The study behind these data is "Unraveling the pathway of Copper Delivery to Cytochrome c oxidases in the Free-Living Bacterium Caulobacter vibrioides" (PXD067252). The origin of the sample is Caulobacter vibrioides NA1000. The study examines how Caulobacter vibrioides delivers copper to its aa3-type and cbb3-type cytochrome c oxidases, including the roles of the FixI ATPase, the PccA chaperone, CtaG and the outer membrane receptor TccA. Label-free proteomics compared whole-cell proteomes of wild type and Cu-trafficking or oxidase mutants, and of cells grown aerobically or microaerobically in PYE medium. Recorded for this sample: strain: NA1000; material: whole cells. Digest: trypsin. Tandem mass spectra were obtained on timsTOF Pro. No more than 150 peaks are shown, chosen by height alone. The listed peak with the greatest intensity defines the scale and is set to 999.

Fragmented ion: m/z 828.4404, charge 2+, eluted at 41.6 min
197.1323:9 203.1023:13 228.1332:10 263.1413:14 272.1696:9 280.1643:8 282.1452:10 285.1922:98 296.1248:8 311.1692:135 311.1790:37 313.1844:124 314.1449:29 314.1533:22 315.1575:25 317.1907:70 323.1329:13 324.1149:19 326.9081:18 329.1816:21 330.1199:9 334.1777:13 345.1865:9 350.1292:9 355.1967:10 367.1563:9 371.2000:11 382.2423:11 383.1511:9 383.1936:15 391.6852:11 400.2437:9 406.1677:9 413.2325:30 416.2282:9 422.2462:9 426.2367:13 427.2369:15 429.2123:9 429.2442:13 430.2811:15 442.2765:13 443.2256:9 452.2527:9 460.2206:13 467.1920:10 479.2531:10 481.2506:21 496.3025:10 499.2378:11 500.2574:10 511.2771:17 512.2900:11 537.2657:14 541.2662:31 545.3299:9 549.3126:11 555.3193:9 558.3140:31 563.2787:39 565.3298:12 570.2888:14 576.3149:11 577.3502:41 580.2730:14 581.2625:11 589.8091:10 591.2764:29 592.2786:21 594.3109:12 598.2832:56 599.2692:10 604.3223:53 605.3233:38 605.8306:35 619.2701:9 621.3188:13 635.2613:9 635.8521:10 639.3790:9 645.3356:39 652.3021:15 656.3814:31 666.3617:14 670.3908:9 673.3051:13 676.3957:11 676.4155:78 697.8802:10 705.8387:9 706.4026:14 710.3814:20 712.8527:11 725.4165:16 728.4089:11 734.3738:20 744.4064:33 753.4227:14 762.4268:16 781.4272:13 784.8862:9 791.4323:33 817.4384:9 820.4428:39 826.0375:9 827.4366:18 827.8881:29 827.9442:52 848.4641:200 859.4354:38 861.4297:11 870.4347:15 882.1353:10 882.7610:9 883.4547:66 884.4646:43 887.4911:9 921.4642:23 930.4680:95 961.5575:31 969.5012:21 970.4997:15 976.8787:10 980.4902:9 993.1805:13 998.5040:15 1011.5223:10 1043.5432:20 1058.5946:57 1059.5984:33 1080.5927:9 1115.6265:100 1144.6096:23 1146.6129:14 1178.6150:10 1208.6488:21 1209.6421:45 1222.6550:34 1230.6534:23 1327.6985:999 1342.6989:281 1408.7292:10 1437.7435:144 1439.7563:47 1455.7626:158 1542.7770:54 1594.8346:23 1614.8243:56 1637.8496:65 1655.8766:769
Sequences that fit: {"LSQPDGPIGDVFLAAR": "confident"}
Molecular formula: C74H118N20O23 | Precursor error: -1.0 ppm | From protein: Ferritin-like domain protein (CCNA_01806, A0A0H3CAC8)
What each peak is: y13 = 1327.6985, precursor = 1655.8766, y8 = 848.4641, y14 = 1455.7626, y14-H2O = 1437.7435, b3-H2O = 311.1692, y11 = 1115.6265, y6 = 676.4155, y3 = 317.1907, y10 = 1058.5946, b6 = 598.2832, y15 = 1542.7770, y5 = 577.3502, y7 = 791.4323, y10 isotope = 1059.5984, y11²⁺ = 558.3140, y9 = 961.5575, b5 = 541.2662, y12 = 1230.6534, b3 = 329.1816, DGPI internal = 383.1936, y4 = 430.2811, b6-H2O = 580.2730, PDGPIG internal = 537.2657, a6 = 570.2888, b4 = 426.2367, b6-NH3 = 581.2625, y11-H2O²⁺ = 549.3126, y8-NH3²⁺ = 416.2282